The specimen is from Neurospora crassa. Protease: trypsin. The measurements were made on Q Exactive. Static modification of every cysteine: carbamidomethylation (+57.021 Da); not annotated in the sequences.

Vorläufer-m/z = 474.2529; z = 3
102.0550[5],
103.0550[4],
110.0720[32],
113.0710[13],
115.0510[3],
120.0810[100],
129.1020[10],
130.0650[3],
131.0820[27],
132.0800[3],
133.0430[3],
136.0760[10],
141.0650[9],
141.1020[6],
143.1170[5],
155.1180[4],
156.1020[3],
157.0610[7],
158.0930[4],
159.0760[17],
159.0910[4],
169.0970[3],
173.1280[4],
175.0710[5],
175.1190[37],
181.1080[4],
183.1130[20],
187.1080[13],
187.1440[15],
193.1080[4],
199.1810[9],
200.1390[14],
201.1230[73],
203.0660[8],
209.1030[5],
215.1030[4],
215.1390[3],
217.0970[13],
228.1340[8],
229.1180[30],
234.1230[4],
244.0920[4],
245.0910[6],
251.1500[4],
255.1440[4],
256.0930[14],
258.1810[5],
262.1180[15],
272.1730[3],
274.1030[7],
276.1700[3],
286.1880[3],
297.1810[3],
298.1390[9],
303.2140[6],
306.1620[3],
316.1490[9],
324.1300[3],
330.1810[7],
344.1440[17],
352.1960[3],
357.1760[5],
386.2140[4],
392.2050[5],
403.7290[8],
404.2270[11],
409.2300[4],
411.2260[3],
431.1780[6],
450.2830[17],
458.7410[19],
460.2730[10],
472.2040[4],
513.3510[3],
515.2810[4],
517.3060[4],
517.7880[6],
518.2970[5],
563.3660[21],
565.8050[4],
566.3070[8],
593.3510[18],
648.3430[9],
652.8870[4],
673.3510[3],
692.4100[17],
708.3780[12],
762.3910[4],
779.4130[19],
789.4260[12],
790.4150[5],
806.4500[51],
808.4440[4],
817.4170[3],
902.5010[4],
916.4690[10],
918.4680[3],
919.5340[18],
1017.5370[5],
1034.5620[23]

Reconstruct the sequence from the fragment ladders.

The precursor at m/z 474.2529 with charge 3+ has a neutral mass of 1419.737 Da.

y ladder (C-terminus first), start = water + proton (19.018):
y1 175.1190: +156.1012 = R
y2 303.2140: +128.0950 = K
y3 450.2830: +147.0690 = F
y4 563.3660: +113.0830 = L/I
y5 692.4100: +129.0440 = E
y6 806.4500: +114.0400 = N
y7 919.5340: +113.0840 = L/I
y8 1034.5620: +115.0280 = D
Last y -> MH+ (whole peptide): 386.18 = residues not identified by this step

b series, read from the N-terminus, beginning at a proton (1.007):
b2 159.0760: +158.0687 = a gap that may be A + S, or G + T (this step gives no order)
b3 274.1030: +115.0270 = D

Across the two ladders, b 274.1030 to the complement of y 1034.5620: 113.09 = L/I

Putting the steps together: [158.0687 Da]DLDLNELFKR. This is not a full sequence. Each L may be isoleucine.

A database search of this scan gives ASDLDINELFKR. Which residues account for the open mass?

158.0687: AS, 158.069 by calculation
Peptide mass: 1419.736 Da (calculated).

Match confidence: 0.99
Fragment matches: y1 at 175.1190, y2 at 303.2140, y3 at 450.2830, y4 at 563.3660, y5 at 692.4100, y6 at 806.4500, y6^2+ at 403.7290, y7 at 919.5340, y7^2+ at 460.2730, y8 at 1034.5620, y8^2+ at 517.7880, b2 at 159.0760, b3 at 274.1030, y1-NH3 at 158.0930, y2-NH3 at 286.1880, y6-NH3 at 789.4260, y7-NH3 at 902.5010, y8-NH3 at 1017.5370, b2-H2O at 141.0650, b3-H2O at 256.0930, a2 at 131.0820, internal SDL-H2O at 298.1390, internal SDL at 316.1490, internal DLD at 344.1440, internal INE at 357.1760, internal SDLD at 431.1780, internal DINE at 472.2040, internal ELFK at 518.2970, Imm-E at 102.0550, Imm-F at 120.0810